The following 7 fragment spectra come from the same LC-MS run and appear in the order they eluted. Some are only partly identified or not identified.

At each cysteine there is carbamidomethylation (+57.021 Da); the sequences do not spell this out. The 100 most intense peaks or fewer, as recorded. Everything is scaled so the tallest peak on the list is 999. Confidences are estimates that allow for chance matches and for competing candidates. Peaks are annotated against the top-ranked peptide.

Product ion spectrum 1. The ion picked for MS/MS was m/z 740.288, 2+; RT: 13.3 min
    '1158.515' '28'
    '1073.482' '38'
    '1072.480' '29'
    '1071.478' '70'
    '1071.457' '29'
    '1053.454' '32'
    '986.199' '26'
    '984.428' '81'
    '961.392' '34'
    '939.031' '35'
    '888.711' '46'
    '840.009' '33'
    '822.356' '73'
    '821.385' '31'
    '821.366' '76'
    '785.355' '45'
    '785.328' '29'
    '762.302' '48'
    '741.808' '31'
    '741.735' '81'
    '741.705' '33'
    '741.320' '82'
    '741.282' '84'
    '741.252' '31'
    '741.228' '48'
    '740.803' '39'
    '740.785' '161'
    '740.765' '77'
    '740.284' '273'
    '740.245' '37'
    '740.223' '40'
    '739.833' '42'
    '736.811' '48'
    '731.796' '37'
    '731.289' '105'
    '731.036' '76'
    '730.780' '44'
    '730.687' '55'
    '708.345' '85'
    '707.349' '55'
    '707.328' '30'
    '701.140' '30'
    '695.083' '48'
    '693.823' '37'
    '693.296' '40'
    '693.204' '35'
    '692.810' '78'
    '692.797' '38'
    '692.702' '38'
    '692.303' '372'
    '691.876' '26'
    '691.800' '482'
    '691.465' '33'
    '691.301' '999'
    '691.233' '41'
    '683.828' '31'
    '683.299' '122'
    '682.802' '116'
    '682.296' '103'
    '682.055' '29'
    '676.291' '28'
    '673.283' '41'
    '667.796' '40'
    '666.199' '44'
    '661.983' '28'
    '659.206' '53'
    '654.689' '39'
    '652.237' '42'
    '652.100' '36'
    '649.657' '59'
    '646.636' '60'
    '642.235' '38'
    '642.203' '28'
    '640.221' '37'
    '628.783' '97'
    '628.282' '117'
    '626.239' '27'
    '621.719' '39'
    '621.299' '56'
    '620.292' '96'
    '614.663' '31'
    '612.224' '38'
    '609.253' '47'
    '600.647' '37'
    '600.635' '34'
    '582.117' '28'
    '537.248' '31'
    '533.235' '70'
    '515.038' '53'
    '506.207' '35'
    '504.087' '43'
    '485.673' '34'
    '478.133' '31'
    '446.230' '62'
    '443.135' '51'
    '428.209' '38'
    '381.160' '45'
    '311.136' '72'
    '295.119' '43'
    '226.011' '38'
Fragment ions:
b4-H3PO4 311.136
y4 446.230
b5-H2O 478.133
y6 620.292
y6 isotope 621.299
y12(2+) 628.282
y12(2+) isotope 628.783
b6 659.206
p-H3PO4(2+) 691.301
p-H3PO4(2+) isotope 691.800
p-H3PO4(2+) 2nd isotope 692.303
p-H3PO4(2+) 3rd isotope 692.810
y7 707.328
p-H2O(2+) 731.289
p-H2O(2+) isotope 731.796
p(2+) 740.284
p(2+) isotope 740.785
b8-H3PO4 762.302
y8 821.366
y9 984.428
y10-H2O 1053.454
y10 1071.478
y10 isotope 1072.480
y10 2nd isotope 1073.482
y11 1158.515
Sequence: GS(ph)PSSYNSSSSSPR
ID confidence: fairly high
Monoisotopic mass: 1478.5675 Da
Bonds covered: 8 of 13
Protein match: Epsin-3 (EPN3, Q9H201)
Protein positions: 181-194

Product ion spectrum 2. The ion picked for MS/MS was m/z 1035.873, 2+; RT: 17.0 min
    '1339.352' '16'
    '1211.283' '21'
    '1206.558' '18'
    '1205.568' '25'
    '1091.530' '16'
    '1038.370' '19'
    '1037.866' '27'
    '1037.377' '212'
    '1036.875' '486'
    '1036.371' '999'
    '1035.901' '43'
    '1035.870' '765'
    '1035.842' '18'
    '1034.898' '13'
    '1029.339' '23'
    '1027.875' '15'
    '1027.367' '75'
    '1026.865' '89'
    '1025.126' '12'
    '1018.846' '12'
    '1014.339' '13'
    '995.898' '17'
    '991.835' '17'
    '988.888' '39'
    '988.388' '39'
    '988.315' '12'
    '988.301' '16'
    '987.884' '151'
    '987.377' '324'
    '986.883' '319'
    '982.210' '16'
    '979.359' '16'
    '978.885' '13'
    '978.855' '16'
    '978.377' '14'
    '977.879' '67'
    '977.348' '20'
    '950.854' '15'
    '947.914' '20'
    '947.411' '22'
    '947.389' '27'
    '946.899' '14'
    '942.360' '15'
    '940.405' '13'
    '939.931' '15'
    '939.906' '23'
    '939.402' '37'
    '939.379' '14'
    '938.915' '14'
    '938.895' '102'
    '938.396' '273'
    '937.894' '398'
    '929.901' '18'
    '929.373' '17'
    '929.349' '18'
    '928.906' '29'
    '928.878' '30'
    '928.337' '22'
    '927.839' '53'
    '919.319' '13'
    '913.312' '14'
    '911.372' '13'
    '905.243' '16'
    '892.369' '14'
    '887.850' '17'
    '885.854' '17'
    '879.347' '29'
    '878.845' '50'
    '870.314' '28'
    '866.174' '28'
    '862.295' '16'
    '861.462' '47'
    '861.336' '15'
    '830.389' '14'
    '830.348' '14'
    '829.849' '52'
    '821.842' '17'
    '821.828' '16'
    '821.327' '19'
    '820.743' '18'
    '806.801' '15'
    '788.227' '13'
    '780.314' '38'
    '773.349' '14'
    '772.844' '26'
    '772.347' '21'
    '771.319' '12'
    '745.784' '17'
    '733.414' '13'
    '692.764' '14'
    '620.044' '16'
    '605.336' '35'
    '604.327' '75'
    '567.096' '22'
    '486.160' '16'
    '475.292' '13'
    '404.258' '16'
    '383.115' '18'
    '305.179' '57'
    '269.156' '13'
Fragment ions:
y3 305.179
y4 404.258
y5 475.292
y6 604.327
y14-NH3(2+) 771.319
y15-H3PO4(2+) 821.327
y15-H3PO4(2+) isotope 821.828
y8 861.462
b7 866.174
y15(2+) 870.314
y16-H3PO4(2+) 878.845
y16-H3PO4(2+) isotope 879.347
b16(2+) 919.319
y16(2+) 927.839
y16(2+) isotope 928.337
p-H3PO4(2+) 986.883
p-H3PO4(2+) isotope 987.377
p-H3PO4(2+) 2nd isotope 987.884
p-H3PO4(2+) 3rd isotope 988.388
p-H2O(2+) 1026.865
p-H2O(2+) isotope 1027.367
p-H2O(2+) 2nd isotope 1027.875
p(2+) 1035.870
p(2+) isotope 1036.371
p(2+) 2nd isotope 1036.875
p(2+) 3rd isotope 1037.377
y11 1205.568
Sequence: TDDT(ph)S(ph)GEDNDEKEAVASK
ID confidence: high
Monoisotopic mass: 2069.7352 Da
Bonds covered: 9 of 17
Protein match: Nuclear receptor corepressor 2 (NCOR2, Q9Y618)
Protein positions: 550-567

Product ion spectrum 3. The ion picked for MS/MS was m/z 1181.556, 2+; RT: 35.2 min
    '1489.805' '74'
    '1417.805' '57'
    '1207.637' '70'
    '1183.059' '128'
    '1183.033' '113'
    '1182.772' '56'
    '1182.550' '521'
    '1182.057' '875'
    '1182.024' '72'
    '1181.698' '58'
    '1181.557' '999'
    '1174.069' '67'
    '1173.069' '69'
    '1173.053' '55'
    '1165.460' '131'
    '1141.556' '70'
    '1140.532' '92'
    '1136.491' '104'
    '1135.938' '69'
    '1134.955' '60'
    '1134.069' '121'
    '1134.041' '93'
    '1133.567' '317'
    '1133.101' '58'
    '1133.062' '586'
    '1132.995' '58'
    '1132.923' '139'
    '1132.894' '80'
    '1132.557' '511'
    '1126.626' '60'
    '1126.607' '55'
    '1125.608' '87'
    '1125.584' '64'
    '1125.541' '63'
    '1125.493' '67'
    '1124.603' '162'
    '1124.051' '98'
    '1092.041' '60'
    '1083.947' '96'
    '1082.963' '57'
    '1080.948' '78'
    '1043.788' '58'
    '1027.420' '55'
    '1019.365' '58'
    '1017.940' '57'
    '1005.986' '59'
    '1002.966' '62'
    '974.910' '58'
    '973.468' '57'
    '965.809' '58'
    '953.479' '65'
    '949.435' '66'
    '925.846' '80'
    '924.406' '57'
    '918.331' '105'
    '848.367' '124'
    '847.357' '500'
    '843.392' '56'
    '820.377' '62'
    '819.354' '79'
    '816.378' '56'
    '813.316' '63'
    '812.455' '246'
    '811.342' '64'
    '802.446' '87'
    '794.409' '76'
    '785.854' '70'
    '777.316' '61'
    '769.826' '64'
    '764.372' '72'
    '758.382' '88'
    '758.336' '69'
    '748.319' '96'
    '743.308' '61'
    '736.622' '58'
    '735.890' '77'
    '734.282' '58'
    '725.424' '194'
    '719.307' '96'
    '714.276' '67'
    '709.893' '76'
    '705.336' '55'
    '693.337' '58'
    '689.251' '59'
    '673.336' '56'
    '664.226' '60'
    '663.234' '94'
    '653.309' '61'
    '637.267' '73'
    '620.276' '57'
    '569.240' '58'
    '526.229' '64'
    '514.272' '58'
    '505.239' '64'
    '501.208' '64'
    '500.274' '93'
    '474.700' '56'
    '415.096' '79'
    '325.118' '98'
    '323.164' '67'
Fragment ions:
y4 500.274
y11(2+) 653.309
b6 663.234
y6 725.424
y13(2+) 758.382
y7 812.455
b8 847.357
b8 isotope 848.367
y18-H3PO4(2+) 953.479
y10 1124.603
p-H3PO4(2+) 1132.557
b11-H3PO4 1140.532
p-NH3(2+) 1173.053
p(2+) 1181.557
p(2+) isotope 1182.057
p(2+) 2nd isotope 1182.550
p(2+) 3rd isotope 1183.059
y11-H3PO4 1207.637
Sequence: TQESCGIAPLT(ph)PSQSPKPEVR
ID confidence: fairly high
Monoisotopic mass: 2361.1036 Da
Bonds covered: 7 of 20
Protein match: Heat shock 70 kDa protein 12B (HSPA12B, Q96MM6)
Protein positions: 32-52

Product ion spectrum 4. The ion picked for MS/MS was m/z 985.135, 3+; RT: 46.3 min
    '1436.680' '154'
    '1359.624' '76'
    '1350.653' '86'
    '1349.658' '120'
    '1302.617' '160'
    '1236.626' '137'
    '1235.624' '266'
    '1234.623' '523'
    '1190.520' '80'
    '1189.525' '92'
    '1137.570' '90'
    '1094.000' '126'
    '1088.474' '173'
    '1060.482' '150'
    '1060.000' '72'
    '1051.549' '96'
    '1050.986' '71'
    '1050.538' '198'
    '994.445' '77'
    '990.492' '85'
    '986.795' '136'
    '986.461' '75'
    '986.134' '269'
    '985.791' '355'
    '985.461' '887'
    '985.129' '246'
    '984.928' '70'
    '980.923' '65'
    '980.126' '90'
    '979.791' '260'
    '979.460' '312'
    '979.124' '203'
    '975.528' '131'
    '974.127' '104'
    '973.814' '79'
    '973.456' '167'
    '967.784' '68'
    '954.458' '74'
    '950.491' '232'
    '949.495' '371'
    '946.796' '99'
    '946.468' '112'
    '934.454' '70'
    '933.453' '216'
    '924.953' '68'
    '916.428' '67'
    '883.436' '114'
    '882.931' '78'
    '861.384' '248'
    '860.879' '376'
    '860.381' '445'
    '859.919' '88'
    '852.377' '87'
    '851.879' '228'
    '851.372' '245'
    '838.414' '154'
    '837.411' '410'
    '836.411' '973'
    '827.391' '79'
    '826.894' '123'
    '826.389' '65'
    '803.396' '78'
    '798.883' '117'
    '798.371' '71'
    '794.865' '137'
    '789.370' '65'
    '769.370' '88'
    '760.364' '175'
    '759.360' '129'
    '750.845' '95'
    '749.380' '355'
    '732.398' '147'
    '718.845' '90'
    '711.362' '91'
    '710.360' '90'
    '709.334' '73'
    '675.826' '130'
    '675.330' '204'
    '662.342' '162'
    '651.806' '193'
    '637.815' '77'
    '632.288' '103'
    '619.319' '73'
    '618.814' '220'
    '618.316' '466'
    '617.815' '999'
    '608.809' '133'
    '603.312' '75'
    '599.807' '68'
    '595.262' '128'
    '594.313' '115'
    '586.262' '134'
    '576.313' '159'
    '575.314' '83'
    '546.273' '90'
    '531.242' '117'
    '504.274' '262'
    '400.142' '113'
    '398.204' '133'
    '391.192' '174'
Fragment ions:
y3 391.192
b4-H3PO4 398.204
y4 504.274
b11-H3PO4(2+) 546.273
y5 575.314
b11-H2O(2+) 586.262
b11(2+) 595.262
y12-H2O(2+) 608.809
y12(2+) 617.815
y12(2+) isotope 618.316
y12(2+) 2nd isotope 618.814
y12(2+) 3rd isotope 619.319
b12(2+) 651.806
y6 662.342
y13(2+) 675.330
y13(2+) isotope 675.826
b15-H3PO4(2+) 710.360
y14(2+) 718.845
y7 749.380
b15-NH3(2+) 750.845
b15(2+) 759.360
y15-H2O(2+) 760.364
y15(2+) 769.370
y16-NH3(2+) 789.370
y17(2+) 826.389
y17(2+) isotope 826.894
y17(2+) 2nd isotope 827.391
y8 836.411
y8 isotope 837.411
y8 2nd isotope 838.414
b17-H2O(2+) 851.372
b17-H2O(2+) isotope 851.879
b17-H2O(2+) 2nd isotope 852.377
b18-H3PO4(2+) 859.919
b17(2+) 860.381
b17(2+) isotope 860.879
b17(2+) 2nd isotope 861.384
y18(2+) 882.931
y18(2+) isotope 883.436
y19-NH3(2+) 924.953
y19(2+) 933.453
y9 949.495
y9 isotope 950.491
p-H2O(3+) 979.124
p-H2O(3+) isotope 979.460
p-H2O(3+) 2nd isotope 979.791
p-H2O(3+) 3rd isotope 980.126
p(3+) 985.129
b10-H3PO4 990.492
b20-NH3(2+) 994.445
y10 1050.538
b21-NH3(2+) 1050.986
y10 isotope 1051.549
a10 1060.482
b10 1088.474
b22-H2O(2+) 1094.000
y11 1137.570
b11 1189.525
b11 isotope 1190.520
y12 1234.623
y12 isotope 1235.624
y12 2nd isotope 1236.626
b12 1302.617
y13 1349.658
y13 isotope 1350.653
b13 1359.624
y14 1436.680
Sequence: SQS(ph)LPHSATVTLGGTSDPSTLSSSALSER
ID confidence: low
Also possible: S(ph)QSLPHSATVTLGGTSDPSTLSSSALSER (very low); SQSLPHS(ph)ATVTLGGTSDPSTLSSSALSER (very low)
Protein match: TBC1 domain family member 22A (TBC1D22A, Q8WUA7)
Protein positions: 165-193

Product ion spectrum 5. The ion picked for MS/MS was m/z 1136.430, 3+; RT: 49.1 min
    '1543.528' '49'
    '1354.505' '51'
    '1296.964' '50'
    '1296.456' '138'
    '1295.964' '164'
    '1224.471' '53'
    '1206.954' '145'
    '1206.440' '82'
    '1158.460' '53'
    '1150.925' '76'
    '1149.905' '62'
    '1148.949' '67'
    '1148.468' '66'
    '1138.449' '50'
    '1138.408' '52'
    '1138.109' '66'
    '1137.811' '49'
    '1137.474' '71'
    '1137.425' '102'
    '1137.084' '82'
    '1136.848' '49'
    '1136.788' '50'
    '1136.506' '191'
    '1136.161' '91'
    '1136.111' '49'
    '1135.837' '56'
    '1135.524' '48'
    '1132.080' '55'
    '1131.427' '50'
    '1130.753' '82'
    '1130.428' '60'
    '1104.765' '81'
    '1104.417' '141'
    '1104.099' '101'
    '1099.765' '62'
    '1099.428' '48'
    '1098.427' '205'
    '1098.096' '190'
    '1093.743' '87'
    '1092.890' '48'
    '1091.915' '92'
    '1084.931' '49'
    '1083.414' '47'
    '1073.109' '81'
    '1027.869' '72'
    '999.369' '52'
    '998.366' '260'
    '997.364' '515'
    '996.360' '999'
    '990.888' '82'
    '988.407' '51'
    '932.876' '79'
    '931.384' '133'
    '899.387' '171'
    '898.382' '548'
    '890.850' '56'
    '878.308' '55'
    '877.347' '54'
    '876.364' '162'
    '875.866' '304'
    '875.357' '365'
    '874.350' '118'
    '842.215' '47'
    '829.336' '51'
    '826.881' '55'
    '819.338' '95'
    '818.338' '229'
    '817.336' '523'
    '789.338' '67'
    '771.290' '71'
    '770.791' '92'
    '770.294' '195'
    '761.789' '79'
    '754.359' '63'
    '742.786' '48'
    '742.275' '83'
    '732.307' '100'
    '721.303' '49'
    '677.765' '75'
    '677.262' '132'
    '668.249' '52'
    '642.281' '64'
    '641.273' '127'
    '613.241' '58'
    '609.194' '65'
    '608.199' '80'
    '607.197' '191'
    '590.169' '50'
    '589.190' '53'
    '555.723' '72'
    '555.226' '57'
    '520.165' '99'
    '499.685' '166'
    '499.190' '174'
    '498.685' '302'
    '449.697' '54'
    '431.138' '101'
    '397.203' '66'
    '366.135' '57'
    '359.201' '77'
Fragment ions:
y3 359.201
int(PLGE) 397.203
int(GEED) 431.138
y8-H3PO4(2+) 449.697
y8(2+) 498.685
y8(2+) isotope 499.190
b4 520.165
y9(2+) 555.226
y9(2+) isotope 555.723
b5-H2O 589.190
b5-NH3 590.169
b5 607.197
b5 isotope 608.199
int(PLGEED) 641.273
int(PLGEED) isotope 642.281
y11-H2O(2+) 668.249
y11(2+) 677.262
y11(2+) isotope 677.765
y13-H3PO4(2+) 721.303
y6 732.307
y13-NH3(2+) 761.789
y13(2+) 770.294
y13(2+) isotope 770.791
y13(2+) 2nd isotope 771.290
a7 789.338
b7 817.336
b7 isotope 818.338
b7 2nd isotope 819.338
b8 874.350
y15(2+) 875.357
y15(2+) isotope 875.866
y15(2+) 2nd isotope 876.364
y8-H3PO4 898.382
y8-H3PO4 isotope 899.387
b9 931.384
y16(2+) 932.876
b10 988.407
y8 996.360
y8 isotope 997.364
y8 2nd isotope 998.366
y8 3rd isotope 999.369
y19(2+) 1083.414
p-H2O(3+) 1130.428
y10-H2O 1206.440
y10 1224.471
y24(2+) 1295.964
y24(2+) isotope 1296.456
y24(2+) 2nd isotope 1296.964
b15 1543.528
Sequence: M(ox)QEDSPLGGGSS(ph)GEDDPLGEEDLPS(ph)EEDSPR
ID confidence: medium
Also possible: M(ox)QEDSPLGGGS(ph)SGEDDPLGEEDLPS(ph)EEDSPR (very low)
Protein match: Carbonic anhydrase 9 (CA9, Q16790)
Protein positions: 43-73

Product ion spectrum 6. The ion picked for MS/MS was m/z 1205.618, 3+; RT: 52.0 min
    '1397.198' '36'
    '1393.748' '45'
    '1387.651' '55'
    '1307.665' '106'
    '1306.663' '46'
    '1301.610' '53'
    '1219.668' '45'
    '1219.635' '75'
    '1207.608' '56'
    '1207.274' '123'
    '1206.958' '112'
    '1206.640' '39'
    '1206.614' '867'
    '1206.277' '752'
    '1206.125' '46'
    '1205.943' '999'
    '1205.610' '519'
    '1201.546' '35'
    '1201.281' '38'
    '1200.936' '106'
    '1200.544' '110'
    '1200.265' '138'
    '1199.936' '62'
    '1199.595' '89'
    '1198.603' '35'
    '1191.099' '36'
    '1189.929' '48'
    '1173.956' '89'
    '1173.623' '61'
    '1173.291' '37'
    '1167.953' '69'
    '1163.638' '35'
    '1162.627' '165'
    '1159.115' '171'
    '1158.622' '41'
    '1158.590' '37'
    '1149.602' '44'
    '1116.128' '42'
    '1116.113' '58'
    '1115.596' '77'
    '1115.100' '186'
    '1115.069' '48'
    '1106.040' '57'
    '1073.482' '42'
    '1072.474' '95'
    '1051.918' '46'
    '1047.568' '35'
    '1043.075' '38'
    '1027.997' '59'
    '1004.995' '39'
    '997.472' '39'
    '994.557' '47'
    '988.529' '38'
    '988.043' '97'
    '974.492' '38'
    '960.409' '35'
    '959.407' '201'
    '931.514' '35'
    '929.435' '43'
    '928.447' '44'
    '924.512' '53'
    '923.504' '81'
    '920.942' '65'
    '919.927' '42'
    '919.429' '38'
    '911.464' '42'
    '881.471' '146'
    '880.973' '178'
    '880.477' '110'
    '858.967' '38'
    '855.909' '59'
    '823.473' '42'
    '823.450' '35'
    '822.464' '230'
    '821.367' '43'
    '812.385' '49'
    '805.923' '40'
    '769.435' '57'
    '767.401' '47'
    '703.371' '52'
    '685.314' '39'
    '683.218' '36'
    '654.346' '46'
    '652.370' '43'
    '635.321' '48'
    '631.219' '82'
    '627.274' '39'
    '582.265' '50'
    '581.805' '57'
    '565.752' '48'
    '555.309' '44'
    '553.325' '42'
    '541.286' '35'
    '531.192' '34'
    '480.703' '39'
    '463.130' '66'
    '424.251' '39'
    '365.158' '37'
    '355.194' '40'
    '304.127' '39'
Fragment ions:
b4-H3PO4 365.158
b4 463.130
y4 553.325
b6 631.219
b14-NH3(2+) 685.314
y14(2+) 703.371
b17-H2O(2+) 812.385
y7 822.464
y17-NH3(2+) 823.450
y7 isotope 823.473
y18(2+) 880.477
y18(2+) isotope 880.973
y18(2+) 2nd isotope 881.471
b19-H2O(2+) 919.429
b19-H2O(2+) isotope 919.927
y8 923.504
y8 isotope 924.512
b19(2+) 928.447
b9 959.407
b9 isotope 960.409
b10-H3PO4 974.492
y9 994.557
y10-H2O 1047.568
b10 1072.474
b10 isotope 1073.482
y23(2+) 1115.100
y23(2+) isotope 1115.596
b25-H3PO4(2+) 1149.602
y24(2+) 1158.622
y11 1162.627
y11 isotope 1163.638
b25(2+) 1198.603
p-H2O(3+) 1199.595
p-H2O(3+) isotope 1199.936
p-H2O(3+) 2nd isotope 1200.265
b12 1200.544
b12 isotope 1201.546
p(3+) 1205.610
p(3+) isotope 1205.943
p(3+) 2nd isotope 1206.277
p(3+) 3rd isotope 1206.614
y12 1219.668
y13 1306.663
b30(2+) 1397.198
Sequence: AHSS(ph)PASLQLGAVSPGTLTPTGVVSGPAATPTAQHLR
ID confidence: medium
Also possible: AHS(ph)SPASLQLGAVSPGTLTPTGVVSGPAATPTAQHLR (very low)
Protein match: Transcriptional coactivator YAP1 (YAP1, P46937)
Protein positions: 125-161

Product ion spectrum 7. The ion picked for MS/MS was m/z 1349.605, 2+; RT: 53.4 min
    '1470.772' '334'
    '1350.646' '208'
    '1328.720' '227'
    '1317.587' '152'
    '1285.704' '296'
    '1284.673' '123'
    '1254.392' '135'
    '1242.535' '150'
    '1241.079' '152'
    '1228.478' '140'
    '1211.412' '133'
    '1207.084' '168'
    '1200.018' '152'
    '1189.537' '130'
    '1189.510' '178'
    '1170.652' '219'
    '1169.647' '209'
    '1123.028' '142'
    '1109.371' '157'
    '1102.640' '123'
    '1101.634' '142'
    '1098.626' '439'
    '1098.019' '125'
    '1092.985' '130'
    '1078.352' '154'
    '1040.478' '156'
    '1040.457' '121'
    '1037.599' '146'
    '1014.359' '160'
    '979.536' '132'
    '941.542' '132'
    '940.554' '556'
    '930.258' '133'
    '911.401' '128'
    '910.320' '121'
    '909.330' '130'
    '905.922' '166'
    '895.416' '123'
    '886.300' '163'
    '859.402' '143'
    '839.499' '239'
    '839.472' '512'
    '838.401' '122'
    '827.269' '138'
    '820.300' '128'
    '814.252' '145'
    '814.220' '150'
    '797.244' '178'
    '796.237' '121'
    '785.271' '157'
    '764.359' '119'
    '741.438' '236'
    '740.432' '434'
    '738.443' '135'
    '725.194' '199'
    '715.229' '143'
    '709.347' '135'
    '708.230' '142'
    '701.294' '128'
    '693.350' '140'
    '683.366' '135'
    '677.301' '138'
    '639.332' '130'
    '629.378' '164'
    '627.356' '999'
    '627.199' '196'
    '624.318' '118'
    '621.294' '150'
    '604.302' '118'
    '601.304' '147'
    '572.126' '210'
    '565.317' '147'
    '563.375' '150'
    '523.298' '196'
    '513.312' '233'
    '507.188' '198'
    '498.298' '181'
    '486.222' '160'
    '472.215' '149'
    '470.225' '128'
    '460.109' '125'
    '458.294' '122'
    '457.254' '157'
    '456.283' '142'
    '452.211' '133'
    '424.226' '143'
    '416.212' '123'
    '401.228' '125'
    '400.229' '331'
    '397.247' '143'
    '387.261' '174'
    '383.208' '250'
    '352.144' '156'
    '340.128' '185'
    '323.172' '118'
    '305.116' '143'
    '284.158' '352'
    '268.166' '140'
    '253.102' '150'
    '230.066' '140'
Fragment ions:
b3-H2O 284.158
y3-NH3 383.208
b4-H2O 397.247
y3 400.229
y3 isotope 401.228
y4 513.312
b6 601.304
y5 627.356
y6 740.432
y6 isotope 741.438
y7 839.499
b9 859.402
y17-H2O(2+) 911.401
y8 940.554
y20-H2O(2+) 1040.457
y10 1098.626
y11 1169.647
y11 isotope 1170.652
b12 1228.478
y24(2+) 1242.535
y12 1284.673
y14 1470.772
Sequence: TISIADGNSSDS(ph)DADAGTTVLNLQPR
ID confidence: very low
Also possible: TISIADGNSS(ph)DSDADAGTTVLNLQPR (very low); TIS(ph)IADGNSSDSDADAGTTVLNLQPR (very low); TISIADGNS(ph)SDSDADAGTTVLNLQPR (very low)

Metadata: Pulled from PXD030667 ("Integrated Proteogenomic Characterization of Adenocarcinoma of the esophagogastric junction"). The sample material stems from Homo sapiens. Cleavage enzyme: trypsin. Which instrument? autoflex.